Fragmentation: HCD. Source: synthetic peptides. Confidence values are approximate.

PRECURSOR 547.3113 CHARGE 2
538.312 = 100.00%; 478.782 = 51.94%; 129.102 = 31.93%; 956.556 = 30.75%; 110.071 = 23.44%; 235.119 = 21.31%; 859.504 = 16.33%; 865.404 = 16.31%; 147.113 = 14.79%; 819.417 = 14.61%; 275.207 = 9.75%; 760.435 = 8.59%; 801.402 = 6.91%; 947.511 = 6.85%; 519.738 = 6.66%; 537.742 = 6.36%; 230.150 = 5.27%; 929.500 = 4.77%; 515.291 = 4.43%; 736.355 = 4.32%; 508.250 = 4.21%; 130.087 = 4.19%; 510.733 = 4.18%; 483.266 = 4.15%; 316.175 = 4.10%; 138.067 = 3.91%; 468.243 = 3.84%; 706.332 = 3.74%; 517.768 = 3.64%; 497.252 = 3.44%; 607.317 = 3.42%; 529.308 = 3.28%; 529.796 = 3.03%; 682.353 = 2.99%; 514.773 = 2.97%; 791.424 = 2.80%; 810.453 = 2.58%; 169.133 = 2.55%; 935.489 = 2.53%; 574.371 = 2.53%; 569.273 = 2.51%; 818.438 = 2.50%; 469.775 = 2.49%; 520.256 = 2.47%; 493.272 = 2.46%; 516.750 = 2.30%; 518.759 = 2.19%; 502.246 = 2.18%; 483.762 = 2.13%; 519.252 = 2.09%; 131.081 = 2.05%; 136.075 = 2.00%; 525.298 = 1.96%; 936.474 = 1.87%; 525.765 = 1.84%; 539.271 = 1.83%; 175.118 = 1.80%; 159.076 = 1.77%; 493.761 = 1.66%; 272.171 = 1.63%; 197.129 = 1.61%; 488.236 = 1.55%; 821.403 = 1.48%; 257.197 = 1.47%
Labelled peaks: immonium H 110.071 | y1-18 129.102 | y1-17 130.087 | y1 147.113 | int. PV-28 169.133 | int. PV 197.129 | b2 235.119 | y2-18 257.197 | y2 275.207 | b3-18 316.175 | y8-18^2+ 469.775 | y8^2+ 478.782 | b5-18 502.246 | b5 520.256 | int. PVGEW 569.273 | y4 574.371 | int. PVGEWI 682.353 | b6 706.332 | y6 760.435 | a7 791.424 | b7-18 801.402 | b7 819.417 | y7 859.504 | b8-18 929.500 | b8 947.511 | y8 956.556
Interpretation: HPVGEWIKK
ID confidence: high
PTMs: none
Molecular formula: C52H80N14O12
Precursor neutral mass: 1092.608 Da
Order not fixed by the main ion series: G4-E5
Further peaks fit a co-eluting peptide: TKEEVGEFR, charge 2, m/z 547.78; its peaks: y1 175.118 | b2 230.150 | b4 488.236 | y4 508.250 | y5 607.317 | y7 865.404